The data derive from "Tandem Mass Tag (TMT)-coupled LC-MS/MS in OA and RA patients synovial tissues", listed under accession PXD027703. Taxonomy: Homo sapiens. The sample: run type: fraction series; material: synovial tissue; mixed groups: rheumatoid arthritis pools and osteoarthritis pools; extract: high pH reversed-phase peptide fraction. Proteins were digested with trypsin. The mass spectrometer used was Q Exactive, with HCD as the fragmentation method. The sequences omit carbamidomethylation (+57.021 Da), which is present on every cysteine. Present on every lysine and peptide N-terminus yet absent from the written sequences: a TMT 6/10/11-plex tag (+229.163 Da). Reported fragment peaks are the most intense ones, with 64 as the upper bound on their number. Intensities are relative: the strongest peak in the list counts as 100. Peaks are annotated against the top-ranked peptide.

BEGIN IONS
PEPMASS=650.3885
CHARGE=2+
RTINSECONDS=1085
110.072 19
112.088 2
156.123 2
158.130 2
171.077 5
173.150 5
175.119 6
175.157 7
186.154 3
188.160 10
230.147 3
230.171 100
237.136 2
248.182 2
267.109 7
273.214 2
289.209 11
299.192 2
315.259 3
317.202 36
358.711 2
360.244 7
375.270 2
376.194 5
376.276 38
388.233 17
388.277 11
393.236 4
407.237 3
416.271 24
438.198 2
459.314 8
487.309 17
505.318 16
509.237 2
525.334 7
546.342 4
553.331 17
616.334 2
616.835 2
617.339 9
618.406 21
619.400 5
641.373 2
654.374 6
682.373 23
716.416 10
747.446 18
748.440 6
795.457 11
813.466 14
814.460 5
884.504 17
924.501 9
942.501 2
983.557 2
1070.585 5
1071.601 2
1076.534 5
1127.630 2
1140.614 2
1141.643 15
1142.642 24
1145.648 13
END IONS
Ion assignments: 110.072 imm. H; 230.171 intact tag; 237.136 internal VH; 267.109 internal HE; 289.209 a(1); 317.202 b(1); 376.276 y(1); 388.277 a(2); 416.271 b(2); 487.309 y(2)-H2O; 505.318 y(2); 509.237 internal HELE; 525.334 a(3); 553.331 b(3); 618.406 y(3); 654.374 a(4); 682.373 b(4); 747.446 y(4); 795.457 b(5); 884.504 y(5); 924.501 b(6)
Sequence: SVHELEK (0.99)
Modifications: only the fixed ones | Elemental formula: C52[13C]8H100N12[15N]2O17 | Explained intensity: 63% | Taxon: Homo sapiens | Stretches of unproven order: none